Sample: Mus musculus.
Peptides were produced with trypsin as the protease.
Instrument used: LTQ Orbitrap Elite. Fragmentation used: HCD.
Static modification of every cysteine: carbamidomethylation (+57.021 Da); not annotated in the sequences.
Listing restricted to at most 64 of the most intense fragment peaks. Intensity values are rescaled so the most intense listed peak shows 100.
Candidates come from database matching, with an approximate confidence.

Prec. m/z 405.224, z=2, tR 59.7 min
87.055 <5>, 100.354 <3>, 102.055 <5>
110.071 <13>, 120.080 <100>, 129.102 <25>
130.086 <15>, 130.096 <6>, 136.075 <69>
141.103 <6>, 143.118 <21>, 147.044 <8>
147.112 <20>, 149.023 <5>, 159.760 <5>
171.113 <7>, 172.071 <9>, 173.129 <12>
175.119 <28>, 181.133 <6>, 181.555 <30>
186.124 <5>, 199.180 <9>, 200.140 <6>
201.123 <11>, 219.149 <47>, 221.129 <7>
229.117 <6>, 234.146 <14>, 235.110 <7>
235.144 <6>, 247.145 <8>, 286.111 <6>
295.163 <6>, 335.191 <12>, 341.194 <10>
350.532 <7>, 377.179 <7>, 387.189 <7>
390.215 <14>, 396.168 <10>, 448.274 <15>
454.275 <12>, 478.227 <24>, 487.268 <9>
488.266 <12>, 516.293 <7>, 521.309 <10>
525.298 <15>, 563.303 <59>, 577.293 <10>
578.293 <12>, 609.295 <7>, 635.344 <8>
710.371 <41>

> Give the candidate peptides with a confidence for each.
VFDITSK [99%]

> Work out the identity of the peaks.
ion	m/z
immonium F	120.080
y1-H2O+	129.102
y1-NH3+	130.086
y1+	147.112
a2+	219.149
y2+	234.146
b2+	247.145
y3+	335.191
y4+	448.274
y5+	563.303
y6+	710.371